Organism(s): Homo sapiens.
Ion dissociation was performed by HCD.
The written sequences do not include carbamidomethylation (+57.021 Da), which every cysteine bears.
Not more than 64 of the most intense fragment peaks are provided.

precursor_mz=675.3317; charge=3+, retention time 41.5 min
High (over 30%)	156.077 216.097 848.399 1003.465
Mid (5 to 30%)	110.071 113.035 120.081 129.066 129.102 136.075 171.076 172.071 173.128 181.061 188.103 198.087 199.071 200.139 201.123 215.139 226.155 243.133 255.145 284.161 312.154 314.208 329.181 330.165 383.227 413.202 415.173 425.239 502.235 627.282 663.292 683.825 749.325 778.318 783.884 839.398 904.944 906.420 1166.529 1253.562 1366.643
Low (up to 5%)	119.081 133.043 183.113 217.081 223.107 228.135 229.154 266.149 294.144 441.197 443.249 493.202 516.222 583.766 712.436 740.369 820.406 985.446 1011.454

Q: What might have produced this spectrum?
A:
1) TNLESILSYPKDFTCVH	99%

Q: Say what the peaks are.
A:
- y1+, 156.08
- y2+, 255.15
- y3+, 415.17
- y4+, 516.22
- y5+, 663.29
- y6+, 778.32
- y7+, 906.42
- y8+, 1003.47
- y8++, 502.24
- y9+, 1166.53
- y9++, 583.77
- y10+, 1253.56
- y10++, 627.28
- y11+, 1366.64
- y11++, 683.83
- y12++, 740.37
- y13++, 783.88
- y14++, 848.40
- y15++, 904.94
- b2+, 216.10
- b3+, 329.18
- y8-H2O+, 985.45
- y14-H2O++, 839.40
- b2-H2O+, 198.09
- b2-NH3+, 199.07
- b3-NH3+, 312.15
- b4-NH3+, 441.20
- a2+, 188.10
- internal SI-CO, 173.13
- internal SI-H2O, 183.11
- internal NL-CO, 200.14
- internal SI, 201.12
- internal LE-CO, 215.14
- internal ES, 217.08
- internal PK, 226.16
- internal NL, 228.14
- internal LE, 243.13
- internal SIL, 314.21
- internal LES, 330.17
- internal LESI, 443.25
- internal PKDFTC, 749.33
- imm H, 110.07
- imm F, 120.08
- imm C(cam), 133.04
- imm Y, 136.08

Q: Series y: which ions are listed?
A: y1, y2, y3, y4, y5, y6, y7, y8, y9, y10, y11, y12, y13, y14 and y15.

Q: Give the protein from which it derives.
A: Plasma protease C1 inhibitor (SERPING1, P05155), residues 191 to 207.

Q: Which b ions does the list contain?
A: b2 and b3.